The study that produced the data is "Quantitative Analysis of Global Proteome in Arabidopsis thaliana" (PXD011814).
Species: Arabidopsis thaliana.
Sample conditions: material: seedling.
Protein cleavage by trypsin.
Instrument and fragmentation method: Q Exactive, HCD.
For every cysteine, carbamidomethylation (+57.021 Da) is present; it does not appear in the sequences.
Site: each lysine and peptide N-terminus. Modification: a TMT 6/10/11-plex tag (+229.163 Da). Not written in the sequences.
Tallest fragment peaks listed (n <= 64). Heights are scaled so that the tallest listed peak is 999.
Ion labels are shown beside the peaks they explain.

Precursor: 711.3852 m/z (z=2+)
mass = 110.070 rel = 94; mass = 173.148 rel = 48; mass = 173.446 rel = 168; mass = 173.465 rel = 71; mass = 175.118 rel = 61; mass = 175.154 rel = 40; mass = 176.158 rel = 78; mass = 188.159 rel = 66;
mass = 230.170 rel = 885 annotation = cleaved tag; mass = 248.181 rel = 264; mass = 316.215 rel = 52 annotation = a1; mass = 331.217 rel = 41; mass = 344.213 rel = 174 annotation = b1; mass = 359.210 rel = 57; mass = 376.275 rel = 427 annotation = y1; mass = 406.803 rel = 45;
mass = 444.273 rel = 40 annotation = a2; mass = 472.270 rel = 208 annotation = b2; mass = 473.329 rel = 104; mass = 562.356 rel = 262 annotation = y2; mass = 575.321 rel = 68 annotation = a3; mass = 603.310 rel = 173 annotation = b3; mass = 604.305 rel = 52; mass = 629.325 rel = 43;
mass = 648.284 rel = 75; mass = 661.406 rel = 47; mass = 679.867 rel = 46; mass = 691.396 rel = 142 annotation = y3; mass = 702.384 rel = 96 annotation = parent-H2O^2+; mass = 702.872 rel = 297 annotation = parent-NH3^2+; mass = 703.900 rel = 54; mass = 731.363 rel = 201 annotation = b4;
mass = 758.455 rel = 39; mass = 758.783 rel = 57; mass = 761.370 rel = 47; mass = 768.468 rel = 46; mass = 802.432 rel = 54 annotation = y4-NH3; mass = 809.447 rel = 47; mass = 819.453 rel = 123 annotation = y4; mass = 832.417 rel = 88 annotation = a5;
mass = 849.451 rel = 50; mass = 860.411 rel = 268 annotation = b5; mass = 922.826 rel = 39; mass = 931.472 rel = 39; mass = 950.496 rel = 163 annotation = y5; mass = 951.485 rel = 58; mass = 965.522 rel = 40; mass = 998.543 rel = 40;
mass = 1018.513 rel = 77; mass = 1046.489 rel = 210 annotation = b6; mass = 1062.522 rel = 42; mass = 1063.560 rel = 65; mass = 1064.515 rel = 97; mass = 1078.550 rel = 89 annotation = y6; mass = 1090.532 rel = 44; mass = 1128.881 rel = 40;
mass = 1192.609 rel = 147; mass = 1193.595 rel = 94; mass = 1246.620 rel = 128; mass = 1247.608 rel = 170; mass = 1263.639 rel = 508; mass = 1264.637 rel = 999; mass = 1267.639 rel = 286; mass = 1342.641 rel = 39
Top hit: NQMQEWK, probability 0.99
PTMs: only the fixed ones
Chemical formula: C57[13C]8H102N14[15N]2O17S
Matched intensity: 46%
Bond coverage: 6 of 6
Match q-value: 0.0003
Order taken from the database: none